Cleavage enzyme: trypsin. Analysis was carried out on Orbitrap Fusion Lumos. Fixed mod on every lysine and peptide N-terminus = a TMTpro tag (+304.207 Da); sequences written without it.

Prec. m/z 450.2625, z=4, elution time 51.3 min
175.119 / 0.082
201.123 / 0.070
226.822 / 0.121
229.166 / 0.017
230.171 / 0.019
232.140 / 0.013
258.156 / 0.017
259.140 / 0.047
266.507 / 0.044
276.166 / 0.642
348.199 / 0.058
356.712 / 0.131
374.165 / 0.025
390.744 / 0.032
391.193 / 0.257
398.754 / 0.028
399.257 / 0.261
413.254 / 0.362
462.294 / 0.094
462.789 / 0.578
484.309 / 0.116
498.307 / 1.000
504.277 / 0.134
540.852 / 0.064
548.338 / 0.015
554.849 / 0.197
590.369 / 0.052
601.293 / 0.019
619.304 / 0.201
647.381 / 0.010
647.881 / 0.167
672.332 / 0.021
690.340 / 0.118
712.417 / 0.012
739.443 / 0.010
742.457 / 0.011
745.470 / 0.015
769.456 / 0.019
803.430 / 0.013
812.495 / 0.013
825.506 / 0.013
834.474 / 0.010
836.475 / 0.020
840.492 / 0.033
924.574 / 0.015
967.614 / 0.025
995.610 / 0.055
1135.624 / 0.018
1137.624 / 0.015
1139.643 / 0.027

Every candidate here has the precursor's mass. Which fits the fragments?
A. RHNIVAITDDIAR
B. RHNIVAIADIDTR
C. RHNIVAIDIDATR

RHNIVAIADIDTR, labeled B. Matches (b and y ions) = 12 for A, 18 for B and 13 for C.

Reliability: 0.99
Fragment annotation: y1 (175.119), y2-18 (258.156), y2-17 (259.140), y2 (276.166), b3-17^2 (348.199), b3^2 (356.712), y3-17 (374.165), y3 (391.193), b4^2 (413.254), b5^2 (462.789), b6^2 (498.307), y4 (504.277), b7^2 (554.849), b8^2 (590.369), y5-18 (601.293), y5 (619.304), b9^2 (647.881), y6-18 (672.332), y6 (690.340), b3 (712.417), y7 (803.430), b4 (825.506), b5 (924.574), a6 (967.614), b6 (995.610)